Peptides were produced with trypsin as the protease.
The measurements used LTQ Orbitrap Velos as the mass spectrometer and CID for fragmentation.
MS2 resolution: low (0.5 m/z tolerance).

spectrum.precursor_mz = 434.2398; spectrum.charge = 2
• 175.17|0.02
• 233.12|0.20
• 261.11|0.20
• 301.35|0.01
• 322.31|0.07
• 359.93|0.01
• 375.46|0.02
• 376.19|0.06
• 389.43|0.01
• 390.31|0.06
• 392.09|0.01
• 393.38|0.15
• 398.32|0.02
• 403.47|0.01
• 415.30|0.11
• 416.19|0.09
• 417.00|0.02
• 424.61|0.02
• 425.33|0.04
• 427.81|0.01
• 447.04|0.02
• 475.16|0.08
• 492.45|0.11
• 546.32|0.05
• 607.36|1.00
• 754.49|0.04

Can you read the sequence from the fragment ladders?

Precursor at m/z 434.2398 and 2+, hence neutral mass 866.465 Da.

Starting from water plus a proton (19.018), the y series reads from the C-terminus:
y1 175.17: +156.15 = R
y2 322.31: +147.14 = F
y3 393.38: +71.07 = A
y4 492.45: +99.07 = V
y5 607.36: +114.91 = D
y6 754.49: +147.13 = F
End of the y ladder to MH+: 112.98 = L/I

b series, reading in from the N-terminus, initial value a proton (1.007):
b2 261.11: +260.10 = possibly E + M, or F + L/I, or L/I + M(+15.99), or P + Y (order not shown)
b(n) 546.32: +285.21 = possibly E + R, or V + W (order not shown)
MH+ - H2O - last b ion: 303.14 = possibly F + R, or M(+15.99) + R (order not shown)

We match the spectrum to LFDVAFR, calculated mass 866.465 Da. The ladders do not distinguish L from I.

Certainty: 0.99
Interpreted peaks: 175.17 = y1, 233.12 = a2, 261.11 = b2, 322.31 = y2, 393.38 = y3, 425.33 = p-H2O++, 492.45 = y4, 546.32 = b5, 607.36 = y5, 754.49 = y6